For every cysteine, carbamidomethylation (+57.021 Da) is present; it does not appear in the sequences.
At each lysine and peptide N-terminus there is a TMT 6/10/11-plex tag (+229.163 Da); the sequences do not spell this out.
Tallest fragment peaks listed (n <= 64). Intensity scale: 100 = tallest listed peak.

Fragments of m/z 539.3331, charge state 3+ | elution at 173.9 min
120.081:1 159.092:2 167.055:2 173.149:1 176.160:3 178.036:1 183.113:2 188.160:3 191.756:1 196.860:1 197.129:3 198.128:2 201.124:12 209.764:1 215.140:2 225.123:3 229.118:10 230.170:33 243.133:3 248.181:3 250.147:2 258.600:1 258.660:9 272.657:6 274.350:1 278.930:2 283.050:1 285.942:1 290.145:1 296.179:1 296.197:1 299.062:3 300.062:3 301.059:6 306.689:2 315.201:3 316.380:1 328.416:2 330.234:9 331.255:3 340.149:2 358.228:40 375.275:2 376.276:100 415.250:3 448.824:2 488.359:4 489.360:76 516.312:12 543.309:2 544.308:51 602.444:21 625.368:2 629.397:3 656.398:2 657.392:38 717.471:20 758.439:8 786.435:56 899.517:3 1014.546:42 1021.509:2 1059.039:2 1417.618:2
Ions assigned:
  376.28 y1
  489.36 y2
  602.44 y3
  717.47 y4
  358.23 b1
  544.31 b2
  657.39 b3
  786.44 b4
  899.52 b5
  1014.55 b6
  330.23 a1
  516.31 a2
  629.40 a3
  758.44 a4
  201.12 int. ID-CO
  215.14 int. LE-CO
  225.12 int. LE-H2O
  229.12 int. ID
  243.13 int. LE
  159.09 imm W
  230.17 tag ion
Putative peptide: QWLEIDLLK (confident, 99%)
Mods: only the fixed ones
Chemical formula: C71[13C]8H128N14[15N]2O19
Precursor error: +1.5 ppm
Intensity explained: 85%
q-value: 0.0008
Observed mass: 1614.977 Da

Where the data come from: Sample source (organism): Homo sapiens. Sample conditions: material: lung tissue; clinical group: never-smoker lung adenocarcinoma without EGFR or ALK alteration; extract: tryptic peptides, high-pH reversed-phase fraction, global proteome; fraction: 14. Peptides were generated by digestion with trypsin. Run on Q Exactive, fragmented with HCD.